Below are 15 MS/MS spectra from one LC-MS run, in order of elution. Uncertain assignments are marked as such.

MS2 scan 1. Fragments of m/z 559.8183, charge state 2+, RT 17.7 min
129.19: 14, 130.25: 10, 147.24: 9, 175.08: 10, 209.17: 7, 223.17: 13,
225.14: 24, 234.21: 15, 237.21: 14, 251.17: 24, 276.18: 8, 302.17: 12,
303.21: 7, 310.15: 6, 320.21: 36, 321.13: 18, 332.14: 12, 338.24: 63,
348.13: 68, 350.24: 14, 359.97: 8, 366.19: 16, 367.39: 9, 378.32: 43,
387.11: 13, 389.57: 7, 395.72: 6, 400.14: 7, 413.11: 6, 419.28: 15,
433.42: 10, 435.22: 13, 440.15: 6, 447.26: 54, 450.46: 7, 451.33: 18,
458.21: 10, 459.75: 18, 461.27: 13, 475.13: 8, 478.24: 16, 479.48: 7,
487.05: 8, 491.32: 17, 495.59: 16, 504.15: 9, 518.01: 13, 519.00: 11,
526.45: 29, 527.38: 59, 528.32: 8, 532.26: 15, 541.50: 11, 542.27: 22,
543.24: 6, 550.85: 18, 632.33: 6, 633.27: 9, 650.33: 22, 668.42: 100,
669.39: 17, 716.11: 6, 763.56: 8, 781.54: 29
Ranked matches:
1) LSHLPLHSSK, probability 99%
Monoisotopic mass: 1117.6244 Da
Fragment ions:
147.24 → y1 +K
234.21 → y2 +S
458.21 → y4 +HS
668.42 → y6 +PL
781.54 → y7 +L
338.24 → b3 +LSH
451.33 → b4 +L
129.19 → y1-H2O
320.21 → b3-H2O
310.15 → a3
550.85 → parent-H2O 2+
669.39 → y6 M+1

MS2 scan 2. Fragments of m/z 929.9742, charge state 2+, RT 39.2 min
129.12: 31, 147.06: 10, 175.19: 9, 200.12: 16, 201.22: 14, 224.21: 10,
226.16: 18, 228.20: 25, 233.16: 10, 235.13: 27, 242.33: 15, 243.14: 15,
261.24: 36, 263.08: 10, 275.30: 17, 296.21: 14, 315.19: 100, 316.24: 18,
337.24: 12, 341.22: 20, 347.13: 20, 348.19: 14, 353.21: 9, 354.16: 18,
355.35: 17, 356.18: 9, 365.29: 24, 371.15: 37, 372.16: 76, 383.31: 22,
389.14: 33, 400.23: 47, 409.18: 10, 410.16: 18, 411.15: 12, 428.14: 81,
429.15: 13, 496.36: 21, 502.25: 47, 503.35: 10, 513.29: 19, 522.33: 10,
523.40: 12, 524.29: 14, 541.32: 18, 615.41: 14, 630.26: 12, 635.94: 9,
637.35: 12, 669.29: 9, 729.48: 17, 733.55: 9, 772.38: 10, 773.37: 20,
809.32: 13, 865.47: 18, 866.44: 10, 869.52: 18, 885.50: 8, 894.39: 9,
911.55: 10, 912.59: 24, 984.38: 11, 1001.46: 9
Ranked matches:
1) LNHPYFNDLDNQIKK, probability 85%
Monoisotopic mass: 1857.9373 Da
Fragment ions:
147.06 → y1 +K
275.30 → y2 +K
630.26 → y5 +NQI
228.20 → b2 +LN
365.29 → b3 +H
772.38 → b6 +PYF
1001.46 → b8 +ND
129.12 → y1-H2O
347.13 → b3-H2O
984.38 → b8-NH3
200.12 → a2
337.24 → a3

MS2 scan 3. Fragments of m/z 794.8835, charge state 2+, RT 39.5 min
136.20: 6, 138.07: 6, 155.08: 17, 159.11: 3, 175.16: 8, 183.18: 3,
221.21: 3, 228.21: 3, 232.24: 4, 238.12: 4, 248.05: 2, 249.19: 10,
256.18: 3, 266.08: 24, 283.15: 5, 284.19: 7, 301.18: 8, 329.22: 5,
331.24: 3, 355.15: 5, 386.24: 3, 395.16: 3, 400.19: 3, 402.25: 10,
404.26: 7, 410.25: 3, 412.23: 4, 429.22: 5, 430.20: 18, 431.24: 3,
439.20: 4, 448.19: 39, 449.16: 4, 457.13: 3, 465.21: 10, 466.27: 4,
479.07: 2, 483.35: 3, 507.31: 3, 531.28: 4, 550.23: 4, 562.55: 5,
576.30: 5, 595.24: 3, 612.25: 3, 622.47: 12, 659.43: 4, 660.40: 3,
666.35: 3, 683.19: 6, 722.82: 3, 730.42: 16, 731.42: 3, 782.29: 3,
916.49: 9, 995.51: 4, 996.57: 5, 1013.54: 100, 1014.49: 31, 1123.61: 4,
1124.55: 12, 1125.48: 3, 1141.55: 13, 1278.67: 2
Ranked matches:
1) FYHQPWAQEAVGR, probability 99%
Monoisotopic mass: 1587.7583 Da
Fragment ions:
175.16 → y1 +R
232.24 → y2 +G
331.24 → y3 +V
402.25 → y4 +A
531.28 → y5 +E
659.43 → y6 +Q
730.42 → y7 +A
916.49 → y8 +W
1013.54 → y9 +P
507.31 → y9 2+
1141.55 → y10 +Q
1278.67 → y11 +H
448.19 → b3 +FYH
576.30 → b4 +Q
995.51 → y9-H2O
996.57 → y9-NH3
1123.61 → y10-H2O
1124.55 → y10-NH3
430.20 → b3-H2O
283.15 → a2
136.20 → immonium Y
159.11 → immonium W
449.16 → b3 M+1
731.42 → y7 M+1
1014.49 → y9 M+1
1125.48 → y10-NH3 M+1

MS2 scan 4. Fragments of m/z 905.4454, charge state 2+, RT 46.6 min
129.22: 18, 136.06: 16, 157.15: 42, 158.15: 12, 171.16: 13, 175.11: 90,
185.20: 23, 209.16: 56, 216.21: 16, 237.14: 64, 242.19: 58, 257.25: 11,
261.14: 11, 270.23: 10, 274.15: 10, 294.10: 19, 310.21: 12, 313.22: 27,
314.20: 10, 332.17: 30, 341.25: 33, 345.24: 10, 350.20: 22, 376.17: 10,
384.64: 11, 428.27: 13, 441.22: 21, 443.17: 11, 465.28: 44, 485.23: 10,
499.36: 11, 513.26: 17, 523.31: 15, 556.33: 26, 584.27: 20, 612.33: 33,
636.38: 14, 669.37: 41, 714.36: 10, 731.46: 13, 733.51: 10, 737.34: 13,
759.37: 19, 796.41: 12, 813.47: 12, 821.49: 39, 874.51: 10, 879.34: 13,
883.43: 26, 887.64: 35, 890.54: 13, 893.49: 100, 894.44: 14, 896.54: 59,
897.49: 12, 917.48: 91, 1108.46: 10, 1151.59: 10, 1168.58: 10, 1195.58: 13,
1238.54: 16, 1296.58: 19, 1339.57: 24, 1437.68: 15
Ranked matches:
1) AIGVLTSGGDAQGMNAAVR with a sodium ion in place of a proton (+21.982 Da); the site is not settled, probability 90%
Fragment ions:
175.11 → y1 +R
274.15 → y2 +V
345.24 → y3 +A
917.48 → y9
556.33 → y11 2+ +GD(+21.98)
1168.58 → y12 +G
813.47 → y17 2+
185.20 → b2 +AI
242.19 → b3 +G
341.25 → b4 +V
893.49 → b10
513.26 → y5-NH3
1238.54 → y13-NH3
1339.57 → y14-NH3
313.22 → a4
1437.68 → a16
157.15 → a2 or y1-H2O
896.54 → parent-H2O 2+
894.44 → b10 M+1

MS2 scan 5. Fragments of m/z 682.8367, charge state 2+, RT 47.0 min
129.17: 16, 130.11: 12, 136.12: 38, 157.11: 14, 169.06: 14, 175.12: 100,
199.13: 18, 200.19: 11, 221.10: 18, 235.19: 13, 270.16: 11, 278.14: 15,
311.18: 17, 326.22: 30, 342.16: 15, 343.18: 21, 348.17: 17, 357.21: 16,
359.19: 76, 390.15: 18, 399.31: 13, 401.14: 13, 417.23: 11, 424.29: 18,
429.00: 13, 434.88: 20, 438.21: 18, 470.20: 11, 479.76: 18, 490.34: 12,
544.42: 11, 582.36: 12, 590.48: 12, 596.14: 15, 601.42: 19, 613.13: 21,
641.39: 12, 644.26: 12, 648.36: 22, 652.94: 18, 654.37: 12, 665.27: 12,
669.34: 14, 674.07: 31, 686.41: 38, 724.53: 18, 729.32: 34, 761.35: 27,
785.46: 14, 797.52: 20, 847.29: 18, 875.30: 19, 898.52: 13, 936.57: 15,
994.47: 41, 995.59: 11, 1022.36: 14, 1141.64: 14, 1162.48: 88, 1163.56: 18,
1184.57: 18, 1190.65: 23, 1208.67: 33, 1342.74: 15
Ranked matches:
1) YGGELVPHFPAR, carrying a sodium ion in place of a proton (+21.982 Da) at an undetermined site, probability 90%
Fragment ions:
175.12 → y1 +R
343.18 → y3 +PA
490.34 → y4 +F
724.53 → y6 +PH
936.57 → y8 +LV
544.42 → y9 2+ +E(+21.98)
601.42 → y11 2+ +GG
221.10 → b2 +YG
278.14 → b3 +G
429.00 → b4 +E(+21.98)
641.39 → b6 +LV
875.30 → b8 +PH
1022.36 → b9 +F
1190.65 → b11 +PA
157.11 → y1-H2O
326.22 → y3-NH3
1184.57 → y11-NH3
401.14 → a4
674.07 → parent-H2O 2+

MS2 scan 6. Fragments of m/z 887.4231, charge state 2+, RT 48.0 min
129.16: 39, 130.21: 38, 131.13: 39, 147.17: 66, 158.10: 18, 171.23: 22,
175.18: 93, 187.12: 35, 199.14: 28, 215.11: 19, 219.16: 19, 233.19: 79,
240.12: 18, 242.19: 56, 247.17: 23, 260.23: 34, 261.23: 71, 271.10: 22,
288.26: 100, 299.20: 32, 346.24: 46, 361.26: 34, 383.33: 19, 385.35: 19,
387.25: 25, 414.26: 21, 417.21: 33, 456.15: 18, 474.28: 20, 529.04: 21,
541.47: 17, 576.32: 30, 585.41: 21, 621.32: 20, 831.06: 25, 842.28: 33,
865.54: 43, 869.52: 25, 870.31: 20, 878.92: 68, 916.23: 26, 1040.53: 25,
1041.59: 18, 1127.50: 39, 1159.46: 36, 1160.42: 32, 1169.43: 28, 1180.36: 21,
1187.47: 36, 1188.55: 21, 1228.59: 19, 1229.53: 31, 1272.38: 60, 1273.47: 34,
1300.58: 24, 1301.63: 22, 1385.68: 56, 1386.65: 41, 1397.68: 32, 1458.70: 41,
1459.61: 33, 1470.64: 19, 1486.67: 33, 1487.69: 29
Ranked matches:
1) EM(+15.99)NGKEISPGSGPGEIR, probability 65%
Fragment ions:
175.18 → y1 +R
288.26 → y2 +I
417.21 → y3 +E
474.28 → y4 +G
869.52 → y9
576.32 → b5
1300.58 → b13
1486.67 → b15 +GE
158.10 → y1-NH3
271.10 → y2-NH3
456.15 → y4-H2O
1301.63 → b13 M+1
1487.69 → b15 M+1

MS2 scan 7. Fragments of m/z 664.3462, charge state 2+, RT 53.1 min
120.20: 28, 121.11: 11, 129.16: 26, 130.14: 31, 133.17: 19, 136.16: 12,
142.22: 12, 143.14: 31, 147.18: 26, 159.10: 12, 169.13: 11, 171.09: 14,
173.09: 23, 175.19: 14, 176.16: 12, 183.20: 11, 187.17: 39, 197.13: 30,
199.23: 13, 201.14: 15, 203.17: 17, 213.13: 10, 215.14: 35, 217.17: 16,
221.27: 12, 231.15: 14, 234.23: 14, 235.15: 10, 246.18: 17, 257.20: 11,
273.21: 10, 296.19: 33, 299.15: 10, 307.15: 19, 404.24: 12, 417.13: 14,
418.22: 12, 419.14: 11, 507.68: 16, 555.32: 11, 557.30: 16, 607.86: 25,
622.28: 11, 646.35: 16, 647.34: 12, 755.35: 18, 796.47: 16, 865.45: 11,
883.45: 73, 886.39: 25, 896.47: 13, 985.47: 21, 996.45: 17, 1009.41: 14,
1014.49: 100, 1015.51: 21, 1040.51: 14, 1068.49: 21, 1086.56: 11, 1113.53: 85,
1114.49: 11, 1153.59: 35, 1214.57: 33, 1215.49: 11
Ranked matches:
1) LTVMSLQESGLK with a sodium ion in place of a proton (+21.982 Da) (unlocalised), probability 90%
Fragment ions:
147.18 → y1 +K
404.24 → y4 +SGL
555.32 → y5 +E(+21.98)
796.47 → y7 +LQ
883.45 → y8 +S
1014.49 → y9 +M
1113.53 → y10 +V
557.30 → y10 2+
1214.57 → y11 +T
607.86 → y11 2+
215.14 → b2 +LT
1068.49 → b10
129.16 → y1-H2O
299.15 → y3-H2O
865.45 → y8-H2O
996.45 → y9-H2O
197.13 → b2-H2O
296.19 → b3-H2O
755.35 → b7-H2O
187.17 → a2
896.47 → a8
1040.51 → a10
1015.51 → y9 M+1
1114.49 → y10 M+1
1215.49 → y11 M+1

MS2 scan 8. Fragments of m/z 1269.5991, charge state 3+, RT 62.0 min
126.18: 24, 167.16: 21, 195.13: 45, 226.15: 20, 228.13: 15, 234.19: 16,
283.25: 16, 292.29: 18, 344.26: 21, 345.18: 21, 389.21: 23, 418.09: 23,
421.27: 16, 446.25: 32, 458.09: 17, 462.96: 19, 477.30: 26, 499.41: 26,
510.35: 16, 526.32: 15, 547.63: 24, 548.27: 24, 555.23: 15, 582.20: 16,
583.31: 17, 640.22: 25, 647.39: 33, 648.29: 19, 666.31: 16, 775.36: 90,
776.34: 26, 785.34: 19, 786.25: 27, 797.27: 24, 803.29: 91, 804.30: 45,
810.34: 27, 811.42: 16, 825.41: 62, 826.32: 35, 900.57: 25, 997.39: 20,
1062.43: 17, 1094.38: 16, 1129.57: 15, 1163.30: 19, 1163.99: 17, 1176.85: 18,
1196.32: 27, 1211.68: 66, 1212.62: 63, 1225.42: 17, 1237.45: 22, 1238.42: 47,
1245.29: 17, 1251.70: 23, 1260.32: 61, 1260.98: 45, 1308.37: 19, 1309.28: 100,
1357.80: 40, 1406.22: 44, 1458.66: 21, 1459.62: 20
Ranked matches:
1) YGPQYGHPPPPPPPPEYGPHADSPVLMVYGLDQSK, carrying a sodium ion in place of a proton (+21.982 Da) at an undetermined site, probability 40%
Fragment ions:
234.19 → y2 +SK
477.30 → y4 +DQ
647.39 → y6 +GL
810.34 → y7 +Y
1163.30 → y21 2+
1211.68 → y22 2+ +P
1260.32 → y23 2+ +P
1163.99 → y32 3+
446.25 → b4
666.31 → b6 +YG
803.29 → b7 +H
900.57 → b8 +P
997.39 → b9 +P
499.41 → b9 2+
1094.38 → b10 +P
344.26 → y3-H2O
804.30 → b7 M+1
811.42 → y7 M+1

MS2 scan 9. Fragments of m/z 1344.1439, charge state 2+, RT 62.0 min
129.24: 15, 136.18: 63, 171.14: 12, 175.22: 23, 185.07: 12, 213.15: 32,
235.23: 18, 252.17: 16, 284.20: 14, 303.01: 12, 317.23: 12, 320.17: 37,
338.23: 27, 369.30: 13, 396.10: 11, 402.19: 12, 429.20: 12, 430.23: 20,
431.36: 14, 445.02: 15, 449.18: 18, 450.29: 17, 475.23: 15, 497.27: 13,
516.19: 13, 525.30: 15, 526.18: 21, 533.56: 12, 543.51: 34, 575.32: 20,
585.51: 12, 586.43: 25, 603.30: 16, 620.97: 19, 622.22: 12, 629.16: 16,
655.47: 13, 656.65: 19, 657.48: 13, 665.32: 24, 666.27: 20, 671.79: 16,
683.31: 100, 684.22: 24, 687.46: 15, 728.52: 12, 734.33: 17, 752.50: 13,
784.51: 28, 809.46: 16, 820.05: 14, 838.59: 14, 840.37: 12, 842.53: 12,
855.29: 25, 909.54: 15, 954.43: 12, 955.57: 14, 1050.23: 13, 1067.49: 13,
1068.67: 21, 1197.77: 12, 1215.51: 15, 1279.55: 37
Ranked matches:
1) SSYLTSPDVGFSSYELVATPHNTSK, probability 90%
Monoisotopic mass: 2686.2762 Da
Fragment ions:
449.18 → y4
586.43 → y5 +H
683.31 → y6 +P
784.51 → y7 +T
855.29 → y8 +A
954.43 → y9 +V
1067.49 → y10 +L
1068.67 → y20 2+
175.22 → b2 +SS
338.23 → b3 +Y
129.24 → y1-H2O
317.23 → y3-H2O
665.32 → y6-H2O
838.59 → y8-NH3
320.17 → b3-H2O
136.18 → immonium Y
684.22 → y6 M+1

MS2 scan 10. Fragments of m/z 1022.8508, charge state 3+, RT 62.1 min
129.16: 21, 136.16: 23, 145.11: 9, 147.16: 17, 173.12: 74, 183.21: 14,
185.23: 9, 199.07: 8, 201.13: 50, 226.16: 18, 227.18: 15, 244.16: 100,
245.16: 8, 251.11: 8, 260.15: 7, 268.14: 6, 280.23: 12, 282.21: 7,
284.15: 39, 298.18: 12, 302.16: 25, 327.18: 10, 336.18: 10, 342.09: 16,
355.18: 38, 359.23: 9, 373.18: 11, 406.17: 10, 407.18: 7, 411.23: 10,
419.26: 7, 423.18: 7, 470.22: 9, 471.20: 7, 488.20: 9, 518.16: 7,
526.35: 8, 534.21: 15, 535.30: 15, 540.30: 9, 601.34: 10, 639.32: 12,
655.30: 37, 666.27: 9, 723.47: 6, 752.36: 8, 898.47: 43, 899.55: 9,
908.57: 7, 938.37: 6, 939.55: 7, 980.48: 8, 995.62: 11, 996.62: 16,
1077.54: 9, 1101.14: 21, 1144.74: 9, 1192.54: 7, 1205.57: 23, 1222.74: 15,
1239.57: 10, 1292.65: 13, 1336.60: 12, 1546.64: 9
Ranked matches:
1) TVTAYSPLGSPDRPWAKPEDPSLLEDPK, probability 90%
Monoisotopic mass: 3065.5346 Da
Fragment ions:
147.16 → y1 +K
244.16 → y2 +P
359.23 → y3 +D
488.20 → y4 +E
601.34 → y5 +L
898.47 → y8 +PSL
1239.57 → y11 +PED
939.55 → y16 2+
1222.74 → y22 2+
201.13 → b2 +TV
302.16 → b3 +T
373.18 → b4 +A
129.16 → y1-H2O
226.16 → y2-H2O
342.09 → y3-NH3
470.22 → y4-H2O
284.15 → b3-H2O
355.18 → b4-H2O
518.16 → b5-H2O
173.12 → a2
136.16 → immonium Y
899.55 → y8 M+1

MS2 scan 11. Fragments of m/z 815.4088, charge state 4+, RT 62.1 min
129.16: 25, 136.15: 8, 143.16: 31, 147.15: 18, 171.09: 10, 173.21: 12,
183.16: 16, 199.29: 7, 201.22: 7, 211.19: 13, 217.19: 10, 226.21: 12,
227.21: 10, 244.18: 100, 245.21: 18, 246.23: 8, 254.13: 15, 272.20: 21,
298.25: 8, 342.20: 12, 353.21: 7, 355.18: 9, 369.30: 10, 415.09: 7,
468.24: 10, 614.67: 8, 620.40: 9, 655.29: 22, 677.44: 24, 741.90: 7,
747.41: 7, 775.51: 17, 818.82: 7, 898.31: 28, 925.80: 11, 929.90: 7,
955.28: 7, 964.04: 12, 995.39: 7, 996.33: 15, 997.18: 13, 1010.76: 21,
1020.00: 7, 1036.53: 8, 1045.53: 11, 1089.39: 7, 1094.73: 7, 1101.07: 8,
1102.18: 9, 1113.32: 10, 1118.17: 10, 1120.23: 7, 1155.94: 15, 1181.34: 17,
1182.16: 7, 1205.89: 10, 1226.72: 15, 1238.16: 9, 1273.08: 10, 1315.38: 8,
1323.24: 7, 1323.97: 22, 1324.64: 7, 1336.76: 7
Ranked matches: no peptide assigned

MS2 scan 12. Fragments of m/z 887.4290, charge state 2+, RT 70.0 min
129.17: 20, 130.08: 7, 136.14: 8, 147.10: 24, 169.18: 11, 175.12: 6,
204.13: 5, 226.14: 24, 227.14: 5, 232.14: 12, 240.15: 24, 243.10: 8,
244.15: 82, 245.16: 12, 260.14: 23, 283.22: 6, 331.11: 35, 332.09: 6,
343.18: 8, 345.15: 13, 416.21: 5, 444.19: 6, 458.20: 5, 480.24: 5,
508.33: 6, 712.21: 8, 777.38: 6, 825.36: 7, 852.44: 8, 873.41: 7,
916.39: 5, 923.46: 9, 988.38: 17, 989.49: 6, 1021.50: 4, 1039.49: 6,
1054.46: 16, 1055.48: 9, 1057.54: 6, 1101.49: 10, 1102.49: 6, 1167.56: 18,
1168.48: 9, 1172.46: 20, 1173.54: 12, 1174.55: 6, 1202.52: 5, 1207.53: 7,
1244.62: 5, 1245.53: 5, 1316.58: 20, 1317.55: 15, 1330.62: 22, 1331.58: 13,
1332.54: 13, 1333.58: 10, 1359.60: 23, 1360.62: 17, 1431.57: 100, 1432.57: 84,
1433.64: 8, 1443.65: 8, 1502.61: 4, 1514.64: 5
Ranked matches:
1) VC(+57.02)ALYIMAGTVDDVPK and a sodium ion in place of a proton (+21.982 Da), position not fixed by the fragments, probability 90%
Fragment ions:
147.10 → y1 +K
244.15 → y2 +P
343.18 → y3 +V
458.20 → y4 +D
852.44 → y8
923.46 → y9 +A
1054.46 → y10 +M
1167.56 → y11 +I
1330.62 → y12 +Y
1443.65 → y13 +L
1514.64 → y14 +A
260.14 → b2 +VC(+57.02)
331.11 → b3 +A
444.19 → b4 +L
1316.58 → b12
1431.57 → b13 +D
129.17 → y1-H2O
226.14 → y2-H2O
777.38 → y7-H2O
243.10 → b2-NH3
232.14 → a2
416.21 → a4
1502.61 → a14
136.14 → immonium Y
1055.48 → y10 M+1
1168.48 → y11 M+1
1317.55 → b12 M+1
1331.58 → y12 M+1
1432.57 → b13 M+1

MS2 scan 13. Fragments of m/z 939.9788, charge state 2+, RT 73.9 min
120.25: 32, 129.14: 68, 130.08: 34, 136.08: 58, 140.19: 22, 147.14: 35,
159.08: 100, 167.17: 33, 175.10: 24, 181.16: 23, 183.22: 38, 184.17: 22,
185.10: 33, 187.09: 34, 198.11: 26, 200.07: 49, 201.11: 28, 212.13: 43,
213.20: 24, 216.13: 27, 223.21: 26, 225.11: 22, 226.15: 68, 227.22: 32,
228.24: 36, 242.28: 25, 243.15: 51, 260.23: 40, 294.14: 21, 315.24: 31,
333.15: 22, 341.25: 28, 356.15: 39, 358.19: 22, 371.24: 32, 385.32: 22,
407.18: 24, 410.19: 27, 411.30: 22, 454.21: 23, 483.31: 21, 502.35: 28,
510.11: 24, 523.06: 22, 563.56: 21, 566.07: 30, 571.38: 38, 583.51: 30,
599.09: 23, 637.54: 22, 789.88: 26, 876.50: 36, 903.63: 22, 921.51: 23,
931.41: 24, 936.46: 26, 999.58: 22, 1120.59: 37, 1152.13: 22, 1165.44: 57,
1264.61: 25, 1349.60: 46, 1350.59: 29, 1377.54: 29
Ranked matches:
1) SVQNDSQAIAEVLNQLK and a sodium ion in place of a proton (+21.982 Da), position not fixed by the fragments, probability 90%
Fragment ions:
147.14 → y1 +K
260.23 → y2 +L
502.35 → y4 +NQ
936.46 → y8
1120.59 → y10 +AI
187.09 → b2 +SV
315.24 → b3 +Q
1165.44 → b11
1264.61 → b12 +V
1377.54 → b13 +L
129.14 → y1-H2O
242.28 → y2-H2O
371.24 → y3-NH3
159.08 → a2

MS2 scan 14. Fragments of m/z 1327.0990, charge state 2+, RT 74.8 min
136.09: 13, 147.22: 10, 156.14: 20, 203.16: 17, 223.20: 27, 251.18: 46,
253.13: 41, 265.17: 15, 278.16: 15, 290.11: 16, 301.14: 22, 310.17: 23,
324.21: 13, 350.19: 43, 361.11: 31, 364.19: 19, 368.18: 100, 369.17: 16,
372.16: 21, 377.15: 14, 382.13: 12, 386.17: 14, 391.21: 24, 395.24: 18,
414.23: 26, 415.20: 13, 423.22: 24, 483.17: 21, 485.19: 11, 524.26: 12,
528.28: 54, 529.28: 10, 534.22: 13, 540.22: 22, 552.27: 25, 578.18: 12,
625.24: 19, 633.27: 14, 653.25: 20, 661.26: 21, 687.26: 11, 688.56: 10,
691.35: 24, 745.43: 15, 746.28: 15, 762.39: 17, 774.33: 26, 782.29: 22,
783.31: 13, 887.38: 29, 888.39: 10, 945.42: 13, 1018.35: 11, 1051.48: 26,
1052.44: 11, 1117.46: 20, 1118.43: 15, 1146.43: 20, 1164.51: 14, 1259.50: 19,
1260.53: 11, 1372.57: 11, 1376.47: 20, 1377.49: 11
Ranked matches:
1) MVHN(+0.98)GIEYGDMQLIC(+57.02)EAYHLMK, probability 98%
Monoisotopic mass: 2652.1845 Da
Fragment ions:
147.22 → y1 +K
278.16 → y2 +M
391.21 → y3 +L
528.28 → y4 +H
691.35 → y5 +Y
762.39 → y6 +A
1051.48 → y8 +C(+57.02)E
1164.51 → y9 +I
368.18 → b3 +MVH
483.17 → b4 +N(+0.98)
540.22 → b5 +G
653.25 → b6 +I
782.29 → b7 +E
945.42 → b8 +Y
1117.46 → b10 +GD
1376.47 → b12 +MQ
350.19 → b3-H2O
203.16 → a2
625.24 → a6 or b11 2+
745.43 → b13 2+ or y6-NH3
136.09 → immonium Y
369.17 → b3 M+1
529.28 → y4 M+1
783.31 → b7 M+1
1052.44 → y8 M+1
1118.43 → b10 M+1
1377.49 → b12 M+1

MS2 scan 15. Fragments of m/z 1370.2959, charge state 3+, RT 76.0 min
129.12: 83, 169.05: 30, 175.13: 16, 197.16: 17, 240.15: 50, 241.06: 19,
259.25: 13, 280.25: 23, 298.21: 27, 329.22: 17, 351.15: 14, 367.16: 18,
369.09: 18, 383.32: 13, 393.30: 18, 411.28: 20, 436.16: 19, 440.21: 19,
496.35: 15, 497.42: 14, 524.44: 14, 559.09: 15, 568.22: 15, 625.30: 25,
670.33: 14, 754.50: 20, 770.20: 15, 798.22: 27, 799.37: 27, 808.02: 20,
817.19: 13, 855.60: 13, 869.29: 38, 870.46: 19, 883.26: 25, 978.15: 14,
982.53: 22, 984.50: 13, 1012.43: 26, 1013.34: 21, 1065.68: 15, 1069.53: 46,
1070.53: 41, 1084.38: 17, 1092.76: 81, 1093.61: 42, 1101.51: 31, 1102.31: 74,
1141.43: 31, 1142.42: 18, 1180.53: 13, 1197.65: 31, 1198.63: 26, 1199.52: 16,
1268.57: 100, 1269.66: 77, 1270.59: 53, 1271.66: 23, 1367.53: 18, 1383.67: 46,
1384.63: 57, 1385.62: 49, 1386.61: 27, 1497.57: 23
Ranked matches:
1) LPREEEEEEEDDDEEEKAPVTLLDAQSLAQSFFNR selected as M+1, probability 98%
Monoisotopic mass: 4106.8716 Da
Fragment ions:
175.13 → y1 +R
436.16 → y3 +FN
670.33 → y5 +SF
798.22 → y6 +Q
869.29 → y7 +A
982.53 → y8 +L
1069.53 → y9 +S
1197.65 → y10 +Q
1268.57 → y11 +A
1383.67 → y12 +D
367.16 → b3 +LPR
496.35 → b4 +E
625.30 → b5 +E
754.50 → b6 +E
883.26 → b7 +E
1012.43 → b8 +E
1141.43 → b9 +E
1101.51 → b18 2+
1180.53 → y10-NH3
1367.53 → b11-H2O
870.46 → y7 M+1
1013.34 → b8 M+1
1142.42 → b9 M+1
1198.63 → y10 M+1
1269.66 → y11 M+1

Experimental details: Sample from Homo sapiens. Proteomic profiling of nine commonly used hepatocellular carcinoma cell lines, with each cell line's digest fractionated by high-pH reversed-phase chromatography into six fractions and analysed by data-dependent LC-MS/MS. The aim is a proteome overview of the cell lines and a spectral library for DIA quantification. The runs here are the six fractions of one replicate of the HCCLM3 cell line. Sample details: run type: fraction series; strain: HCCLM3; material: cultured cells; health: hepatocellular carcinoma; medium: DMEM with 10% fetal bovine serum; extract: whole-cell lysate tryptic peptides, high-pH reversed-phase fractionated; fraction: 5. Digestion of the proteins employed trypsin. Acquisition details: instrument Q Exactive HF, fragmentation HCD. Fragment m/z values are accurate only to about 0.5.